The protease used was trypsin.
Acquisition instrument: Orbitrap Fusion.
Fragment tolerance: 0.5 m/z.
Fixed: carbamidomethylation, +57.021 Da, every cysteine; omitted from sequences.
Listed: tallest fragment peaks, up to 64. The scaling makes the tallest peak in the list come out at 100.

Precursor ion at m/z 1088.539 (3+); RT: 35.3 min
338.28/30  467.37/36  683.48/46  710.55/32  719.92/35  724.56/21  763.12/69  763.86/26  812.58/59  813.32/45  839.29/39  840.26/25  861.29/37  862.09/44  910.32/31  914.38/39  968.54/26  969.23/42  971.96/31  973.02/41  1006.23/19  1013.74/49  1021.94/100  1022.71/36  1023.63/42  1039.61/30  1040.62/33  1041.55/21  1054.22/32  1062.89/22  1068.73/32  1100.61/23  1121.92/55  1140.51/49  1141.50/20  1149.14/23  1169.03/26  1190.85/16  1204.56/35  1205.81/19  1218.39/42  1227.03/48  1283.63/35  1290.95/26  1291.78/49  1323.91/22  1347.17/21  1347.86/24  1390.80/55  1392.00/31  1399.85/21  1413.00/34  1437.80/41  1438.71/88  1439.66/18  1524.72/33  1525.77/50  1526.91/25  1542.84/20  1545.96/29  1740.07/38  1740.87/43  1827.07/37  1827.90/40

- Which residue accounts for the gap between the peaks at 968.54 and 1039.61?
  With a residue mass of 71.04, alanine (A) matches the gap of 71.07.

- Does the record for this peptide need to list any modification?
  Negative.

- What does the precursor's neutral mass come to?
  The value is 3262.595 Da, the product of (m/z − 1.00728) and 3.

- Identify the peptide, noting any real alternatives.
  IVEVLEEPISITDETASPSLTAEDGSIEYR (99%)

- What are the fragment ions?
  338.28 -> y2; 467.37 -> y3; 724.56 -> y6; 839.29 -> y7; 968.54 -> y8; 1039.61 -> y9; 1140.51 -> y10; 1437.80 -> y13; 1524.72 -> y14; 763.12 -> y14^2+; 1021.94 -> y19^2+; 1121.92 -> y21^2+; 1227.03 -> y23^2+; 683.48 -> b6; 812.58 -> b7; 1323.91 -> b12; 1438.71 -> b13; 1740.07 -> b16; 1827.07 -> b17; 914.38 -> b17^2+; 1006.23 -> b19^2+; 1062.89 -> b20^2+; 840.26 -> y7 13C; 1141.50 -> y10 13C; 1439.66 -> b13 13C; 1827.90 -> b17 13C

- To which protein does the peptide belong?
  ABC transporter ATP-binding protein (PTZ04_08915, A0ABT5US95), residues 307 to 336; the same sequence is also encoded elsewhere (other genes: 2).

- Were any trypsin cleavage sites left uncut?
  No missed cleavages.

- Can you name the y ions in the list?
  y2, y3, y6, y7, y8, y9, y10, y13, y14, y19, y21 and y23.